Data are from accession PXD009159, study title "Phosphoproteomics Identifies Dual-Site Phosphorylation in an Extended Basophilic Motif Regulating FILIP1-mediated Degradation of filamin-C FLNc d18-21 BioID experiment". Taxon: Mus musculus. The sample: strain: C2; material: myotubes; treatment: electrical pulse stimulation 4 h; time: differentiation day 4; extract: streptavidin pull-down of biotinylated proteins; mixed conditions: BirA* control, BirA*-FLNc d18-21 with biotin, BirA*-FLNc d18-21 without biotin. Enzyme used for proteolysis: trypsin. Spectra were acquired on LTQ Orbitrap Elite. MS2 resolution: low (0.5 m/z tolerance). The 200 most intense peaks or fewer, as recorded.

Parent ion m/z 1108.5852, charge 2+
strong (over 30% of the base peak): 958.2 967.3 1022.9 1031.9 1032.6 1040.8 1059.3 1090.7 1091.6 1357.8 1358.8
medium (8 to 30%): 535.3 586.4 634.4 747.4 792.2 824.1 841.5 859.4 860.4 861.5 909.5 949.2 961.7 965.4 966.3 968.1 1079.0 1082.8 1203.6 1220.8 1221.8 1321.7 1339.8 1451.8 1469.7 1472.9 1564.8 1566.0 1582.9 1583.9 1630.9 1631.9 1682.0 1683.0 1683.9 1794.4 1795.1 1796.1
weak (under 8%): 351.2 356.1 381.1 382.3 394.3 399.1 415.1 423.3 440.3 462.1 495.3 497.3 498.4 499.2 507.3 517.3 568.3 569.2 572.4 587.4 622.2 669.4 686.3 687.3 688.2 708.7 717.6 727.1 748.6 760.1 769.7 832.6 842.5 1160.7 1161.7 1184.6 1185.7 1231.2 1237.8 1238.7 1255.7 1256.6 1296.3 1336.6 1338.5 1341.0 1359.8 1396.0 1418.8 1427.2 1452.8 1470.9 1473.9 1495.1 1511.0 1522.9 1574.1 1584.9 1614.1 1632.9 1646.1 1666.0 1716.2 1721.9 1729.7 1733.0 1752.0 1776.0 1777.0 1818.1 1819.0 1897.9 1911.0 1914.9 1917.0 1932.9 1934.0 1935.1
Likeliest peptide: ATNK(+8.01)YGTDHTSATLIVK(+8.01)DEK(+8.01), probability 0.99
PTMs: a heavy SILAC label on K4, a heavy SILAC label on K17 and a heavy SILAC label on K20
Elemental formula: C76[13C]18H154N20[15N]6O34
Monoisotopic mass: 2215.1547 Da
Intensity explained: 55%
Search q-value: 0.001
Protein: Titin (Ttn, A2ASS6)
Species: Mus musculus
Neutral mass: 2215.156 Da
Order taken from the database: A1-T2, N3-K4, G6-T7, T10-S11, T13-L14
Peak assignments: 382.3 y(3)-NH3, 399.1 y(3), 423.3 b(4), 517.3 y(4)-H2O, 535.3 y(4), 568.3 b(5)-H2O, 586.4 b(5), 587.4 b(5) isotope, 634.4 y(5), 747.4 y(6), 748.6 y(6) isotope, 792.2 b(15)^2+, 841.5 b(8)-H2O or b(16)^2+, 859.4 b(8), 909.5 b(17)^2+, 958.2 b(18)-H2O^2+, 961.7 y(8), 967.3 b(18)^2+, 1022.9 y(18)^2+, 1031.9 b(19)^2+, 1032.6 y(9), 1184.6 b(11), 1203.6 y(11)-NH3, 1220.8 y(11), 1221.8 y(11) isotope, 1255.7 b(12), 1256.6 b(12) isotope, 1338.5 b(13)-H2O, 1339.8 y(12)-H2O or b(13)-NH3, 1357.8 y(12), 1358.8 y(12) isotope, 1451.8 b(14)-H2O, 1469.7 b(14), 1470.9 b(14) isotope, 1472.9 y(13), 1473.9 y(13) isotope, 1564.8 b(15)-H2O, 1582.9 b(15), 1583.9 b(15) isotope, 1630.9 y(15), 1631.9 y(15) isotope, 1682.0 b(16), 1683.0 b(16) isotope, 1776.0 y(16)-H2O, 1818.1 b(17), 1819.0 b(17) isotope, 1914.9 b(18)-H2O, 1932.9 b(18), 1934.0 b(18) isotope